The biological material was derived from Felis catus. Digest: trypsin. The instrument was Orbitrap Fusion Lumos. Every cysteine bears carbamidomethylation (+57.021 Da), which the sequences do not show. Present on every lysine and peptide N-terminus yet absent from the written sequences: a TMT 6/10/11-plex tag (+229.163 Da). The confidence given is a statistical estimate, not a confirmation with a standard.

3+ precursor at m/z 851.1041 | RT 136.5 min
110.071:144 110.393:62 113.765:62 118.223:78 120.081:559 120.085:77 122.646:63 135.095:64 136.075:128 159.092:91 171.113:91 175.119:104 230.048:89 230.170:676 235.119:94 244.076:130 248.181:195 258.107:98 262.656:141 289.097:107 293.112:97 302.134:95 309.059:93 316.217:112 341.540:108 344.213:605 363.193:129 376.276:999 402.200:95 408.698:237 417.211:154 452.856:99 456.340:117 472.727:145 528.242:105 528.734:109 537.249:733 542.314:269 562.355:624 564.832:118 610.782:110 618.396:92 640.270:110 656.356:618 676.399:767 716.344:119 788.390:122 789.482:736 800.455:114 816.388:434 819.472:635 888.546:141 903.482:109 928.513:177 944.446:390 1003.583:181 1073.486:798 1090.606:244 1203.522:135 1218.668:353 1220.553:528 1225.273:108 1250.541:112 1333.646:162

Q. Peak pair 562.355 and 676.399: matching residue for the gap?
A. That is a gap of 114.044, so it matches asparagine (N) (residue mass 114.043).

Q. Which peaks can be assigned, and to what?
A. 120.081 (immonium F) | 159.092 (immonium W) | 171.113 (int. LG) | 230.170 (intact tag) | 258.107 (int. QE) | 289.097 (int. CQ) | 302.134 (int. SDV) | 316.217 (a1) | 344.213 (b1) | 376.276 (y1) | 542.314 (b3) | 562.355 (y2) | 656.356 (b4) | 676.399 (y3) | 788.390 (a5) | 789.482 (y4) | 816.388 (b5) | 888.546 (y5) | 944.446 (b6) | 1003.583 (y6) | 1073.486 (b7) | 1090.606 (y7) | 1203.522 (b8-NH3) | 1218.668 (y9) | 1220.553 (b8) | 1333.646 (b9)

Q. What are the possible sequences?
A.
1. NPTNCQEFLGASDVINWK (near certain)

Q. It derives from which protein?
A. Glycine N-acyltransferase-like protein (GLYAT, A0ABI7YFY7), residues 81 to 98.